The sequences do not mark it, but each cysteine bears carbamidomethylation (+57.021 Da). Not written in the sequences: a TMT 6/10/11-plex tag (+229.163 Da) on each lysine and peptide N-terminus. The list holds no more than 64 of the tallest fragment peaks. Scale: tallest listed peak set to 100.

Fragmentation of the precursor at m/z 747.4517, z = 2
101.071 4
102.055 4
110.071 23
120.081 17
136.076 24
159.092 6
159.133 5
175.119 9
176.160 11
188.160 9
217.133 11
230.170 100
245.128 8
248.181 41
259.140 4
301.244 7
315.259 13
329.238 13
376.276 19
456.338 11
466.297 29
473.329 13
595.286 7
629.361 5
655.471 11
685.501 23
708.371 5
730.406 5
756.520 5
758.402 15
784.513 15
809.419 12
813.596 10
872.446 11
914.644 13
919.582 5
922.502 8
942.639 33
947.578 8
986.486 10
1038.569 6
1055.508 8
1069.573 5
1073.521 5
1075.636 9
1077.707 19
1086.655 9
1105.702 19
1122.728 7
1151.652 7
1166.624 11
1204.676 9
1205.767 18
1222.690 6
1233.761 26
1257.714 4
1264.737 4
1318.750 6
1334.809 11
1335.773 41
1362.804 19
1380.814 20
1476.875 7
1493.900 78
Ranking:
- LLKEYQEL [secure]
Modified residues: only the fixed ones
Monoisotopic mass: 1492.8907 Da
Precursor error: -1.2 ppm
Bonds covered: 7 of 7
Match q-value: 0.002
Peptide ends: one end was not made by the enzyme
Residues whose order the peaks leave open: none
Assigned peaks: [(101.071, "immonium Q"), (102.055, "immonium E"), (136.076, "immonium Y"), (230.170, "intact tag"), (315.259, "a1"), (456.338, "b2"), (813.596, "b3"), (914.644, "a4"), (942.639, "b4"), (1038.569, "y6"), (1077.707, "a5"), (1105.702, "b5"), (1151.652, "y7"), (1205.767, "a6"), (1233.761, "b6"), (1334.809, "a7"), (1362.804, "b7"), (1493.900, "parent")]

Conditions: Sample from Homo sapiens. Sample details: material: esophageal biopsy; multiplexed: Barrett's esophagus, paired adjacent normal and non-Barrett's control biopsies. Proteins were cut into peptides with trypsin. The mass spectrometer used for acquisition was Q Exactive HF-X. Peaks come from MaxQuant's processed lists, in which most multiply charged fragments are given as 1+.